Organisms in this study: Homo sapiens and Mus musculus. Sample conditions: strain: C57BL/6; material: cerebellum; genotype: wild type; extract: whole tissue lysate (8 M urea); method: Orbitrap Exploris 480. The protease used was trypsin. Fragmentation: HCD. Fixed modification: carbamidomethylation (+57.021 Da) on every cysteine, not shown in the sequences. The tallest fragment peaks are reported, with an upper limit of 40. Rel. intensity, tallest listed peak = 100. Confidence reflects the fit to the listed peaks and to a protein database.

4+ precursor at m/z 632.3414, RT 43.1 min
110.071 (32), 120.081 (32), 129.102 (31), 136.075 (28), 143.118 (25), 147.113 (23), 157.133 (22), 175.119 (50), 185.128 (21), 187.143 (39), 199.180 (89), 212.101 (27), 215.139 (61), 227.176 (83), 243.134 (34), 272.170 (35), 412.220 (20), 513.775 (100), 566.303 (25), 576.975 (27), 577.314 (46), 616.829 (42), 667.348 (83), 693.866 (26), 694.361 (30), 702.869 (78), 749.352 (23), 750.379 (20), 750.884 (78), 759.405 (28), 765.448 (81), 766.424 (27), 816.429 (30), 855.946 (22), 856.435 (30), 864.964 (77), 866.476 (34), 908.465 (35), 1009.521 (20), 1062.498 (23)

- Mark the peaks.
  [(175.119, "y1 +R"), (765.448, "y7"), (866.476, "y8 +T"), (566.303, "y11(2+) +AGH"), (616.829, "y12(2+) +T"), (667.348, "y13(2+) +T"), (702.869, "y14(2+) +A"), (759.405, "y15(2+) +L"), (816.429, "y16(2+) +N"), (864.964, "y17(2+) +P"), (576.975, "y17(3+)"), (908.465, "y18(2+) +S"), (227.176, "b2 +LL"), (1009.521, "b10"), (693.866, "y14-H2O(2+)"), (694.361, "y14-NH3(2+)"), (855.946, "y17-H2O(2+)"), (856.435, "y17-NH3(2+)"), (199.180, "a2"), (157.133, "internal LA-CO"), (185.128, "internal LA"), (212.101, "internal PN"), (215.139, "internal LE-CO"), (243.134, "internal LE"), (412.220, "internal SPNL"), (110.071, "immonium H"), (577.314, "y17(3+) M+1")]

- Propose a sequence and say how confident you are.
  LLLENGASPNLATTAGHTPLHTAAR (confidence 99%)